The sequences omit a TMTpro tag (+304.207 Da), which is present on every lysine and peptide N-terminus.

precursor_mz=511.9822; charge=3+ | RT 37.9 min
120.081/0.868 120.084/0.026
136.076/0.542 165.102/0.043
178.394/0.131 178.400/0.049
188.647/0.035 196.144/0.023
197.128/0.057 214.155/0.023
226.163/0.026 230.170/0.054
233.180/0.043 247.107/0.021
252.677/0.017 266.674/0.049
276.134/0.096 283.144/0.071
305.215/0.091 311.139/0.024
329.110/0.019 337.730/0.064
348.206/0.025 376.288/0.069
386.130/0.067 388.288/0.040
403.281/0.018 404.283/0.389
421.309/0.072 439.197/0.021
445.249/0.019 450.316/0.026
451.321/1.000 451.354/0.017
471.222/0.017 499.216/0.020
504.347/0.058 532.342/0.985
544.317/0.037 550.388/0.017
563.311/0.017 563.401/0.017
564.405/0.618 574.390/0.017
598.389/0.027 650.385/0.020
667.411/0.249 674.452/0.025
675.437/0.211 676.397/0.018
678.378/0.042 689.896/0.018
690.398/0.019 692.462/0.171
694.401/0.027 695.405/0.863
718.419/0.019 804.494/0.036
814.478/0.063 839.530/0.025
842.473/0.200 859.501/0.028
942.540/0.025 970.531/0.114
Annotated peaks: 451.321 y1 +K; 226.163 y1²⁺; 564.405 y2 +I; 692.462 y3 +Q; 839.530 y4 +F; 404.283 b1 +V; 532.342 b2 +Q; 695.405 b3 +Y; 842.473 b4 +F; 970.531 b5 +Q; 674.452 y3-H2O; 675.437 y3-NH3; 678.378 b3-NH3; 376.288 a1; 504.347 a2; 667.411 a3; 814.478 a4; 942.540 a5; 276.134 int FQ; 283.144 int YF-CO; 311.139 int YF; 439.197 int QYF; 120.081 imm F; 136.076 imm Y; 305.215 cleaved tag
Peptide: VQYFQIK, 99%
PTMs: only the fixed ones
Calculated mass: 1532.9212 Da
Explained intensity: 84%
Order not shown by the fragments: none

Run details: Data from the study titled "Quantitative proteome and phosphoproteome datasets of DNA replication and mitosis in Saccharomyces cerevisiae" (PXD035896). Species: Saccharomyces cerevisiae. Conditions of this sample: strain: W303; material: cells; genotype: wild type; medium: YEPD (yeast extract, peptone, glucose); method: TMT isobaric labelling. Digestion enzyme: trypsin. For these spectra the fragmentation method was HCD.